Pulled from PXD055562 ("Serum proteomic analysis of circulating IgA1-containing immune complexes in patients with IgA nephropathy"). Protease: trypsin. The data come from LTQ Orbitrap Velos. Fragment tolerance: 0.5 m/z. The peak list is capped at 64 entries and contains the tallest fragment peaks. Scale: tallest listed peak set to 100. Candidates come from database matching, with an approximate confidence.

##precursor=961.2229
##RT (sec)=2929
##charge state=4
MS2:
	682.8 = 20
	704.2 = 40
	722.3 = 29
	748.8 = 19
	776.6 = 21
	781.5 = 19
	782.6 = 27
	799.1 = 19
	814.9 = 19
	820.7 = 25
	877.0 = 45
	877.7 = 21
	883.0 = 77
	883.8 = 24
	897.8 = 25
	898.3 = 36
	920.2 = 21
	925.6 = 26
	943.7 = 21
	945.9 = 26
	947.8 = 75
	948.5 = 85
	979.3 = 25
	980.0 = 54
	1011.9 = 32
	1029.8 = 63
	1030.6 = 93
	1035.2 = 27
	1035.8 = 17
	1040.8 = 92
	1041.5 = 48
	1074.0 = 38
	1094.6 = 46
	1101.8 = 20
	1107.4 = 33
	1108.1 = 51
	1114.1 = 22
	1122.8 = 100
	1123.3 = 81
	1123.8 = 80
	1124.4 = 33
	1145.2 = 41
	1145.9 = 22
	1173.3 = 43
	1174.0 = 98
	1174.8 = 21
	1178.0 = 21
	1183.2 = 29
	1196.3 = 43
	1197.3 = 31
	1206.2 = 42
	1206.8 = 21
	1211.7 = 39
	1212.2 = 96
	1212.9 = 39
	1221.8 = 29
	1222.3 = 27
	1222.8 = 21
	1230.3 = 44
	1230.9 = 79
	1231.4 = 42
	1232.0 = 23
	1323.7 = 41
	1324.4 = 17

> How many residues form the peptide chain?
Peptide length = 34 residues.

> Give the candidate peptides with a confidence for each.
AHSILTVSEEEWNTGETYTCVVAHEALPNRVTER
Chance of being right: 90%
Other candidates: none close

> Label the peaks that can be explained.
1094.6 y19++, 1123.3 y20++, 1174.0 y21++, 1230.9 y22++, 1323.7 y23++, 883.0 y23+++, 1074.0 y28+++, 1183.2 y31+++, 1212.2 y32+++, 722.3 b7, 748.8 b13++

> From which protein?
Immunoglobulin heavy constant mu (IGHM, P01871), residues 394 to 427.